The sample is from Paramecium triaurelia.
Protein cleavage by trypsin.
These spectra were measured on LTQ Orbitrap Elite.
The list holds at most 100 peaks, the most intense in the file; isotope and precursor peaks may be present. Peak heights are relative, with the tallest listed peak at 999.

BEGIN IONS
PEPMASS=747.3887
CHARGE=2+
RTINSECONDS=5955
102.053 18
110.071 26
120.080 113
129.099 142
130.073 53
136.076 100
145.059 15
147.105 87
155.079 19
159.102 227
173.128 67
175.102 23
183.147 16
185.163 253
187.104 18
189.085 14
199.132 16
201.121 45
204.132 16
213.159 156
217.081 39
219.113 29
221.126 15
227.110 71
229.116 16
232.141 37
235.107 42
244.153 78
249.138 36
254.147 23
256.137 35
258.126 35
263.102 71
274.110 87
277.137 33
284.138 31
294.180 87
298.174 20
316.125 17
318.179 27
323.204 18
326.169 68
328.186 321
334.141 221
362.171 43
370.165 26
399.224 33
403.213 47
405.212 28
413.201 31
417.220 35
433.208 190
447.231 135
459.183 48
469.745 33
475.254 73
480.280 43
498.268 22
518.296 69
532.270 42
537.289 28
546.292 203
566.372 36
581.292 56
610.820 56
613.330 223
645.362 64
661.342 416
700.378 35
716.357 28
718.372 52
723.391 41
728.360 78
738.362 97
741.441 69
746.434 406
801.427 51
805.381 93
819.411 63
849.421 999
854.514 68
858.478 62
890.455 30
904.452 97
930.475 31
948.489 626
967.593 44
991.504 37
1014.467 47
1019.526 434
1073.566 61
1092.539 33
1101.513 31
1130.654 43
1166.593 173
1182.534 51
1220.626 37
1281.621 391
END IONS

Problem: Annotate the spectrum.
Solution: 232.141 = y2 +GR; 417.220 = y4 +GQ; 661.342 = y6 +PF; 849.421 = y8 +TS; 948.489 = y9 +V; 1019.526 = y10 +A; 1166.593 = y11 +F; 1281.621 = y12 +D; 213.159 = b2 +LV; 328.186 = b3 +D; 475.254 = b4 +F; 546.292 = b5 +A; 645.362 = b6 +V; 185.163 = a2; 518.296 = a5; 173.128 = internal VT-CO; 189.085 = internal TS; 201.121 = internal VT; 219.113 = internal FA; 235.107 = internal DF-CO; 263.102 = internal DF; 318.179 = internal FAV; 334.141 = internal DFA; 362.171 = internal VDF; 433.208 = internal VDFA; 120.080 = immonium F

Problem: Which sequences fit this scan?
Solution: LVDFAVTSPFGQGR (firm)

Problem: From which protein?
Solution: Small ribosomal subunit protein uS4 (POCTA_138.1.T0050349, A0A8S1S3T9, Paramecium octaurelia), residues 155 to 168; number of other genes with the same peptide: 4.

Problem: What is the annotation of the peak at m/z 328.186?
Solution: The annotation at m/z 328.186 is b3, which stands for the first 3 residues (LVD), charge 1+.